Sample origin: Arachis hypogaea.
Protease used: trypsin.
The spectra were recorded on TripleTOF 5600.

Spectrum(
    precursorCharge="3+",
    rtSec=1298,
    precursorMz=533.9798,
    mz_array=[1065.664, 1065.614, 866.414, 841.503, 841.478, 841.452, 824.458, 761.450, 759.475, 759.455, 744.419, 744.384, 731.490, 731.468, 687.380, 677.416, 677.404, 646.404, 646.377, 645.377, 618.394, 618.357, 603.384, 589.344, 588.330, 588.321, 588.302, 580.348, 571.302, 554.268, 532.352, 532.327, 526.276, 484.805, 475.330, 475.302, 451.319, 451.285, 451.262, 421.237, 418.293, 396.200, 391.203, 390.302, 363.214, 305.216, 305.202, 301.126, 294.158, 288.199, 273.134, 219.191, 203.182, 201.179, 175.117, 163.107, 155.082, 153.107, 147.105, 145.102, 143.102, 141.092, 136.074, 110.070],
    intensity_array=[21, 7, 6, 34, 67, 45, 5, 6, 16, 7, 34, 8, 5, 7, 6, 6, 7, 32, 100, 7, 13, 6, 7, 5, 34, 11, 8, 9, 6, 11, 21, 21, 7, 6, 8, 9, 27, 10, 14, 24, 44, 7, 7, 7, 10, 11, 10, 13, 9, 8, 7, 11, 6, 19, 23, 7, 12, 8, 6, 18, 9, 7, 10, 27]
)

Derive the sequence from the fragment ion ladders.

With m/z 533.9798 and charge 3+, the precursor has a neutral mass of 1598.918 Da.

The y ions, taken from the C-terminus, build up from water plus a proton (19.018):
y1 175.117: +156.099 = R
y2 288.199: +113.082 = L/I
y3 451.262: +163.063 = Y
y4 588.321: +137.059 = H
y5 687.380: +99.059 = V
y6 744.419: +57.039 = G
y7 841.478: +97.059 = P
How far from the last y ion to MH+? 758.45 = residues left unassigned

b-ion series, N-terminus onward, starting at 1.007 (a proton):
b1 418.293: +417.286 = L/I with the terminal +304.21
b(n) 532.327: +114.034 = possibly N, or G + G
b(n) 646.377: +114.050 = N
b(n) 759.475: +113.098 = L/I

Together the steps give [+304.2054]-L<gap 114.034>NLPGVHYLR, with each open stretch written as its mass. L stands for leucine or isoleucine, which have the same mass.

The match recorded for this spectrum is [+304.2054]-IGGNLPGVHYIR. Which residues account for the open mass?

GG accounts for the 114.034 gap (calc. 114.043).
Calculated mass 1598.920 Da; observed 1598.918 Da.

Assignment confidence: 99%
Explained peaks: b4 (646.38), y7 (841.48), b1 (418.29), y6 (744.42), Imm-H (110.07), y7 2+ (421.24), y1 (175.12), b3 (532.33), b5 (759.48), y3 (451.26), HY internal (301.13), PGVHY internal (554.27), y4 (588.32), Imm-Y (136.07), y2 (288.20), HY-CO internal (273.13), a1 (390.30), a5 (731.47), PGVH internal (391.20), y9-NH3 2+ (526.28), y4-NH3 (571.30), y5 (687.38)